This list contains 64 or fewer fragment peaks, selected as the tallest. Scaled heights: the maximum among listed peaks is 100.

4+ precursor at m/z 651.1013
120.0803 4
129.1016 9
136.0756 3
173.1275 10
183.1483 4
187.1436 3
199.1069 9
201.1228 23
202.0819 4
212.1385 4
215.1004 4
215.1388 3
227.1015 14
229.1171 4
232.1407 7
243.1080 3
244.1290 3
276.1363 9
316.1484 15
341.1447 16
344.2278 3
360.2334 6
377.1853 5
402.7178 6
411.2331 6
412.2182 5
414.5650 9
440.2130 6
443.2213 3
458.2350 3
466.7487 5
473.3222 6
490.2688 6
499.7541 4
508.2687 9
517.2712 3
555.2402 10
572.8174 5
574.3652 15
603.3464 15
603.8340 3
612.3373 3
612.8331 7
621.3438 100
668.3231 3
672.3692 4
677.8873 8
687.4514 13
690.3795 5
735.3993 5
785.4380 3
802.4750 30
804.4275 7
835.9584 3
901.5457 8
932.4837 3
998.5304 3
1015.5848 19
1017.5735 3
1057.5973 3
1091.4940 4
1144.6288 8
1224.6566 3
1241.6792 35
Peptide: M(ox)KTILSNQTVDIPENVDITLKGR, probability 0.99
Calculated monoisotopic mass: 2600.3844 Da
Precursor mass error: -3.2 ppm
Cleavages seen: 20 of 22
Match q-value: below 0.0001
Stretches of unproven order: M1-K2, G22-R23
Annotated peaks:
* 621.34 = y11²⁺
* 1241.68 = y11
* 802.48 = y7
* 201.12 = int. LS
* 1015.58 = y9
* 341.14 = int. PEN
* 603.35 = b5
* 574.37 = y5
* 316.15 = int. TVD
* 227.10 = int. PE
* 687.45 = y6
* 555.24 = int. PENVD
* 173.13 = int. LS-CO
* 414.57 = y11³⁺
* 508.27 = b9-H2O²⁺
* 199.11 = int. PE-CO
* 276.14 = b2
* 901.55 = y8
* 1144.63 = y10
* 677.89 = y12²⁺
* 804.43 = b7
* 612.83 = y11-NH3²⁺
* 232.14 = y2
* 490.27 = b4
* 440.21 = int. PENV
* 402.72 = b7²⁺
* 360.23 = y3
* 473.32 = y4
* 735.40 = y13²⁺
* 690.38 = b6
* 572.82 = y10²⁺
* 466.75 = b8²⁺
* 377.19 = b3
* 215.10 = int. VD
* 202.08 = int. SN
* 229.12 = int. DI
* 212.14 = b2-CH4SO
* 672.37 = b6-H2O
* 243.11 = int. NQ
* 612.34 = y11-H2O²⁺
* 344.23 = y6²⁺
* 215.14 = int. TI
* 187.14 = int. TI-CO
* 1224.66 = y11-NH3
* 668.32 = int. PENVDI
* 517.27 = b9²⁺
* 458.24 = b8-NH3²⁺
* 443.22 = int. LSNQ
* 932.48 = b8

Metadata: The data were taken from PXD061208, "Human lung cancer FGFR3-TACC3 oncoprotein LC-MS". Sample: Homo sapiens. Recorded for this sample: strain: A549; material: cell lysate immunoprecipitate; genotype: FGFR3 overexpression; extract: anti-FLAG immunoprecipitation. The digesting enzyme was trypsin. Fragment spectra were generated by HCD and measured on Orbitrap Exploris 480.